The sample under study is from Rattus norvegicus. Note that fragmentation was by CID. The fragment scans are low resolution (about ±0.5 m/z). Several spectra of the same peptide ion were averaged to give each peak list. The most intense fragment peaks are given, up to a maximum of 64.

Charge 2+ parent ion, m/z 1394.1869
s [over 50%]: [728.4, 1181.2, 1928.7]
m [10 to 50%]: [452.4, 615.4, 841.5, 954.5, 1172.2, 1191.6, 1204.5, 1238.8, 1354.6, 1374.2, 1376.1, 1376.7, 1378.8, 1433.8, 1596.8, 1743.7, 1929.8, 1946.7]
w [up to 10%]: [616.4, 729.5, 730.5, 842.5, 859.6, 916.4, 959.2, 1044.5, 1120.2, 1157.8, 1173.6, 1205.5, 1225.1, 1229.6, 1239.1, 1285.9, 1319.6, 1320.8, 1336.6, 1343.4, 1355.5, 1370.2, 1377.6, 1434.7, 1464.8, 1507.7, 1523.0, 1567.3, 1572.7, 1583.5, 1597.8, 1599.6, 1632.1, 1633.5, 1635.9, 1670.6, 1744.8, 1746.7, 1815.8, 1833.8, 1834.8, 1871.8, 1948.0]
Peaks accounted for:
  452.4 y3
  615.4 y4
  728.4 y5
  841.5 y6
  954.5 y7
  1204.5 y9
  1319.6 y10
  1376.7 y11
  1433.8 y12
  1596.8 y13
  1743.7 y14
  1871.8 y15
  1928.7 y16
  1181.2 y20^2
  1238.8 y21^2
  859.6 b8
  916.4 b9
  1044.5 b10
  1191.6 b11
  1354.6 b12
  1670.6 b16
  1833.8 b17
  1946.7 b18
  1172.2 y20-H2O^2
  1173.6 b11-H2O
  1336.6 b12-H2O
  1815.8 b17-H2O
  616.4 y4 iso1
  729.5 y5 iso1
  842.5 y6 iso1
  1205.5 y9 iso1
  1355.5 b12 iso1
  1377.6 y11 iso1
  1434.7 y12 iso1
  1597.8 y13 iso1
  1744.8 y14 iso1
  1834.8 b17 iso1
  1929.8 y16 iso1
Putative peptide: VLVDPATYGQFYGGDSYIILYNYR, probability 99%
Modified residues: none; Theoretical neutral mass: 2786.3592 Da; Backbone bonds with an ion: 16 of 23; Protein match: Gelsolin (Gsn, Q68FP1); Protein positions: 456-479